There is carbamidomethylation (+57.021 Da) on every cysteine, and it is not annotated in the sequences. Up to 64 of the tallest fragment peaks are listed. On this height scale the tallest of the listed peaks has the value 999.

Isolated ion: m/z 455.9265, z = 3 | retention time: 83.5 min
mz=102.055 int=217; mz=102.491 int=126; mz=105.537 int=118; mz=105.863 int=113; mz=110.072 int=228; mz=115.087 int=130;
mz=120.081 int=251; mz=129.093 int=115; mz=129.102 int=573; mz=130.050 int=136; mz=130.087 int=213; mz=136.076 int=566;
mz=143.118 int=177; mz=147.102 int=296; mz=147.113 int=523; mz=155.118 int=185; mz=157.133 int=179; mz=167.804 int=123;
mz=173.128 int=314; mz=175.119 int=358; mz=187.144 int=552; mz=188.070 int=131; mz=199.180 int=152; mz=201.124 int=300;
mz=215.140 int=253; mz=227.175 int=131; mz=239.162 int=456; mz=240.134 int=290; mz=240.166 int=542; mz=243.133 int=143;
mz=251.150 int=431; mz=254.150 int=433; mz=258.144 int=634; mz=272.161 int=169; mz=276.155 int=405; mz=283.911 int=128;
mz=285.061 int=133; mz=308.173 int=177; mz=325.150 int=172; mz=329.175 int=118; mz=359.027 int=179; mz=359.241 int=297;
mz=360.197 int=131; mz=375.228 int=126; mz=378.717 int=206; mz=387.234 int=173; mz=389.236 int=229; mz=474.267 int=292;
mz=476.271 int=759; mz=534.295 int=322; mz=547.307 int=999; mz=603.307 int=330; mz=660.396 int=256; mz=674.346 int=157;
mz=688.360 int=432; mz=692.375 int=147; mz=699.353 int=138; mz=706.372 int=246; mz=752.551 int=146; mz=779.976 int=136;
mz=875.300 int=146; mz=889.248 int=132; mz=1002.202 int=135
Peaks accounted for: 147.113 = y(1) +K, 276.155 = y(2) +E, 389.236 = y(3) +L, 476.271 = y(4) +S, 547.307 = y(5) +A, 660.396 = y(6) +I, 258.144 = b(2) +KE, 534.295 = b(4) +LY, 706.372 = b(6) +AT, 129.102 = y(1)-18, 130.087 = y(1)-17, 240.134 = b(2)-18, 688.360 = b(6)-18, 254.150 = internal IAS-18, 272.161 = internal IAS, 102.055 = immonium E, 136.076 = immonium Y
Proposed peptides:
1) KELYATIASLEK, confident
Modified residues: none
Molecular formula: C62H104N14O20
Mass error: +1.9 ppm
Share of listed intensity explained: 43%
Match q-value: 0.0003
Protein: Uncharacterized protein (CHLRE_04g217914v5, A0A2K3DTF4)
Location: 893-904
Species: Chlamydomonas reinhardtii
Observed mass: 1364.758 Da
Residues whose order the peaks leave open: K1-E2, L3-Y4, A5-T6
Further peaks fit a co-eluting peptide: LHGLAEAAEDALR, charge 3, m/z 455.91; its peaks: 175.119 = y(1), 251.150 = b(2), 308.173 = b(3), 359.241 = y(3), 474.267 = y(4), 603.307 = y(5), 674.346 = y(6), 692.375 = b(7)

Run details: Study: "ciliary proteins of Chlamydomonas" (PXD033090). The sample material stems from Chlamydomonas reinhardtii. The sample: strain: 21gr (CC-1690, mt+); genotype: wild type; material: cilia. The digestion used trypsin. Which instrument and fragmentation? Q Exactive HF and HCD.